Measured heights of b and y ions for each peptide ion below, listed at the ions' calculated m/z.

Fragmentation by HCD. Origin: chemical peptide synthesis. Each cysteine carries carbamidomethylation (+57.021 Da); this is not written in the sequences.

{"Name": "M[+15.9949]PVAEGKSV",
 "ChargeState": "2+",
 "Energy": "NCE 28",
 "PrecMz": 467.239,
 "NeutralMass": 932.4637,
 "mz": [118.086,205.118,245.095,333.213,344.164,365.184,390.235,393.721,408.700,415.201,519.277,544.244,590.314,601.265,689.383,729.360,786.436,816.392],
 "y": [12,69,49,7,52,7,73,49,22,18,50,17,100,12,49,19,51,4],
 "annotation": ["y1","y2","b2","y3","b3","b7^2","y4","y8^2","b8^2","b4","y5","b5","y6","b6","y7","b7","y8","b8"]}

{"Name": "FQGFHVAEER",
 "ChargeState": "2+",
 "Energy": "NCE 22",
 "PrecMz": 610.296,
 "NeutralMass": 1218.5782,
 "mz": [175.119,276.134,304.162,333.156,370.688,433.204,444.222,472.733,480.224,504.241,536.762,603.310,617.283,716.352,740.369,787.389,887.437,916.431,944.458,1045.474],
 "y": [12,58,52,12,6,9,5,53,14,32,23,28,22,35,52,5,10,43,100,10],
 "annotation": ["y1","b2","y2","b3","y6^2","y3","y7^2","y8^2","b4","y4","y9^2","y5","b5","b6","y6","b7","y7","b8","y8","b9"]}

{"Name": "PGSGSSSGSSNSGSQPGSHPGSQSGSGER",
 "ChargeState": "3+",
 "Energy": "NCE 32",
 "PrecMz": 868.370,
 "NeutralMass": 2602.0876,
 "mz": [155.081,175.119,242.114,299.135,386.167,448.215,473.199,481.220,505.237,549.750,560.231,592.269,593.266,621.777,670.303,704.285,720.327,777.848,791.317,806.359,807.359,821.838,849.875,864.381,898.875,905.360,906.896,942.391,950.412,961.433,992.392,993.928,1022.439,1049.413,1065.955,1098.492,1109.471,1136.445,1152.987,1181.498,1185.524,1225.014,1242.546,1253.525,1264.504,1339.599,1505.610,1642.669],
 "y": [12,8,11,6,6,1,2,15,3,7,3,6,3,2,49,3,4,2,2,6,6,6,8,10,2,3,5,2,7,100,2,6,12,1,9,8,8,2,3,4,3,5,4,6,8,21,1,2],
 "annotation": ["b2","y1","b3","b4","b5","y4","b6","y10^2","y5","y11^2","b7","y6","y12^2","y13^2","y14^2","b9","y7","y16^2","b10","y17^2","y8","b19^2","y18^2","y9","b21^2","b11","y19^2","b22^2","y20^2","y10","b12","y21^2","y22^2","b13","y23^2","y11","y24^2","b14","y25^2","y26^2","y12","y27^2","y13","y28^2","b15","y14","b18","b19"]}

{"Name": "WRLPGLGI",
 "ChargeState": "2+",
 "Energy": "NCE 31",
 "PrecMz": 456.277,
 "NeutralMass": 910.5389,
 "mz": [132.102,189.123,343.188,456.282,569.366,610.346,723.430,780.452],
 "y": [85,89,29,31,12,92,100,90],
 "annotation": ["y1","y2","b2","y5","y6","b5","b6","b7"]}

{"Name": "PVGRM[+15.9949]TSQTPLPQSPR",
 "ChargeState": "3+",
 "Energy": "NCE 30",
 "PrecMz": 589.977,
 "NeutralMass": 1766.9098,
 "mz": [197.128,272.172,292.661,359.204,373.187,397.730,437.216,448.253,487.262,487.740,536.266,557.286,584.315,592.808,658.334,697.399,745.366,786.402,794.452,835.936,873.425,895.500,974.472,1023.558,1184.609],
 "y": [5,3,23,4,2,10,16,4,4,22,9,2,100,4,2,8,4,17,76,7,10,10,14,2,3],
 "annotation": ["b2","y2","y5^2","y3","b7^2","y7^2","b8^2","y8^2","y4","b9^2","b10^2","b5","y5","b11^2","b6","y6","b7","y14^2","y7","y15^2","b8","y8","b9","y9","b11"]}

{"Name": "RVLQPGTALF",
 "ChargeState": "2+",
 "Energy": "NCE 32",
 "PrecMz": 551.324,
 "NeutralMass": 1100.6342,
 "mz": [166.086,279.170,297.690,326.200,369.261,376.724,412.243,497.319,605.329,651.394,752.441,823.478,936.562],
 "y": [35,17,2,6,6,12,6,65,10,9,22,100,25],
 "annotation": ["y1","y2","b5^2","b6^2","b3","b7^2","b8^2","b4","y6","b6","b7","b8","b9"]}

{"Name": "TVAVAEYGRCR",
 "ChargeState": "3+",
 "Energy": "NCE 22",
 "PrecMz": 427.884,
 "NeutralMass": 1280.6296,
 "mz": [201.123,272.160,456.211,505.745,541.264,590.798],
 "y": [9,2,5,9,100,3],
 "annotation": ["b2","b3","y7^2","y8^2","y9^2","y10^2"]}

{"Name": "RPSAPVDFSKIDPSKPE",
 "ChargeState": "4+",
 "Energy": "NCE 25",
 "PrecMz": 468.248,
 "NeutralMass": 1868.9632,
 "mz": [148.060,245.113,254.161,255.145,279.150,304.679,341.193,362.193,373.208,383.205,412.230,457.253,460.240,486.921,500.769,509.283,557.293,574.303,608.352,631.817,672.320,681.351,723.378,729.877,785.404],
 "y": [2,30,2,34,3,1,3,2,2,2,100,3,1,19,9,2,17,13,4,44,4,6,3,2,2],
 "annotation": ["y1","y2","b2","b5^2","y5^2","b6^2","b3","b7^2","y3","y10^3","b4","y8^2","y4","y13^3","y9^2","b5","y5","y10^2","b6","y11^2","y6","y12^2","b7","y13^2","y7"]}

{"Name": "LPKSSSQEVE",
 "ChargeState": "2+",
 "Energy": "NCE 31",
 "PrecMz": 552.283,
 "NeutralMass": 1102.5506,
 "mz": [148.060,211.144,247.129,339.239,364.701,426.271,429.222,478.756,495.741,513.303,600.335,728.394,857.436,893.421,956.505,990.474],
 "y": [48,6,32,3,6,2,28,5,5,3,3,23,100,7,17,14],
 "annotation": ["y1","b2","y2","b3","b7^2","b4","b8^2","b9^2","y9^2","b5","b6","b7","b8","y8","b9","y9"]}

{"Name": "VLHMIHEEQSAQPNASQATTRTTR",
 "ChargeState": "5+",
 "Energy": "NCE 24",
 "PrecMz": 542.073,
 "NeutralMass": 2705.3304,
 "mz": [341.184,350.219,368.209,402.197,403.728,425.877,435.229,467.757,468.563,511.273,546.791,559.277,562.607,602.793,603.813,638.311,652.339,702.340,716.369,989.487,1275.615],
 "y": [1,2,2,2,6,2,70,10,2,26,35,14,3,28,22,21,100,26,2,1,1],
 "annotation": ["y9^3","b3","y6^2","b10^3","y7^2","b11^3","y12^3","y8^2","b12^3","y9^2","y10^2","b9^2","b15^3","b10^2","y11^2","b11^2","y12^2","b12^2","y13^2","b8","b11"]}

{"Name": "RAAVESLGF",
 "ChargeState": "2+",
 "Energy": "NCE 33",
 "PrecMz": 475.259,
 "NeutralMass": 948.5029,
 "mz": [166.086,223.108,299.183,307.666,336.192,398.251,527.294,614.326,727.410,784.431],
 "y": [100,68,2,2,4,14,30,82,48,54],
 "annotation": ["y1","y2","b3","b6^2","y3","b4","b5","b6","b7","b8"]}

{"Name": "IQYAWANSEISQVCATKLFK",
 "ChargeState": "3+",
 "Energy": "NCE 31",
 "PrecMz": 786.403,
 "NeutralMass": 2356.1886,
 "mz": [147.113,242.150,294.181,405.213,407.265,535.360,636.408,662.330,707.445,812.922,848.440,867.476,941.480,966.544,976.999,1058.530,1094.603,1181.635,1294.719,1510.793],
 "y": [17,100,16,22,12,4,8,4,5,18,24,33,28,18,15,35,9,36,12,4],
 "annotation": ["y1","b2","y2","b3","y3","y4","y5","b5","y6","y14^2","y15^2","y7","y16^2","y8","y17^2","y18^2","y9","y10","y11","y13"]}